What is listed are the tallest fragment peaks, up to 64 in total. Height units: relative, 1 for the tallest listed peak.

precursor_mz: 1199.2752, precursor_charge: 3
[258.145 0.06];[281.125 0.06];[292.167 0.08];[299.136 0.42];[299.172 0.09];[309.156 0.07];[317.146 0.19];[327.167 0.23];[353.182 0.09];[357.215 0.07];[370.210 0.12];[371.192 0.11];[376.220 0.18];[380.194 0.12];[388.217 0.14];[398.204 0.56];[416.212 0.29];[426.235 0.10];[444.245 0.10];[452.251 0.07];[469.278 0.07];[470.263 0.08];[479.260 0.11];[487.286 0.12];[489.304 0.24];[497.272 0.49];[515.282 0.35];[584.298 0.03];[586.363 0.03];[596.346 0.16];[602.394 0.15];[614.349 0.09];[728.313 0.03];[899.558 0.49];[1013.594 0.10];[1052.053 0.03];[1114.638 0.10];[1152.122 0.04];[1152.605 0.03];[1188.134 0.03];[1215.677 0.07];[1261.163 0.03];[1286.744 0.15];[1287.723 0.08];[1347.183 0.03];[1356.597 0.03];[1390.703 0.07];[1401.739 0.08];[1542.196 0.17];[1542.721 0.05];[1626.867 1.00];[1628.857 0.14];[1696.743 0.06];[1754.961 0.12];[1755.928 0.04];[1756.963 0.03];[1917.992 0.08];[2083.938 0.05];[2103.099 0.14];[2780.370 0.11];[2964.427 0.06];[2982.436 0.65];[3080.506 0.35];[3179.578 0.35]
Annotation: y4 = 376.22, y5 +L = 489.30, y6 +I = 602.39, y9 +PSL = 899.56, y10 +N = 1013.59, y11 +T = 1114.64, y12 +T = 1215.68, y13 +A = 1286.74, y14 +D = 1401.74, y16 +PQ = 1626.87, y17 +K = 1754.96, y18 +Y = 1917.99, y20 +GQ = 2103.10, y20++ = 1052.05, y22++ +SI = 1152.12, y24++ +FA = 1261.16, y26++ +GD = 1347.18, y27 +S = 2780.37, y27++ = 1390.70, y29 +SD = 2982.44, b4 = 317.15, b5 +V = 416.21, b6 +V = 515.28, b7 +V = 614.35, y29-H2O = 2964.43, b4-H2O = 299.14, b5-H2O = 398.20, b6-H2O = 497.27, b7-H2O = 596.35, a5 = 388.22, a6 = 487.29, internal GTV = 258.15, internal IGQ = 299.17, internal GTVV = 357.22
Likeliest peptide: ASGTVVVSDSGDFASIGQYKPQDATTNPSLILAASK
Confidence in the match: 0.99
Elemental formula: C156H251N41O56
Mass error: -0.4 ppm
Intensity explained: 70%
Organism: Verticillium dahliae
Order not shown by the fragments: A1-T4, S8-D9, G11-D12, F13-A14, S15-I16, G17-Q18, P21-Q22, P28-L30, A33-K36

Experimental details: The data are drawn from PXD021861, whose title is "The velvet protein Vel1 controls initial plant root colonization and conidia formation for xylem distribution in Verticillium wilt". Species sampled: Verticillium dahliae JR2. Sample details: strain: JR2; material: mycelium; medium: potato dextrose medium; time: 72 h growth; extract: GFP-Trap affinity pull-down. The peptides result from digestion with trypsin. The mass spectrometer was Q Exactive HF. The software merged each recognised isotope cluster into one peak at charge 1.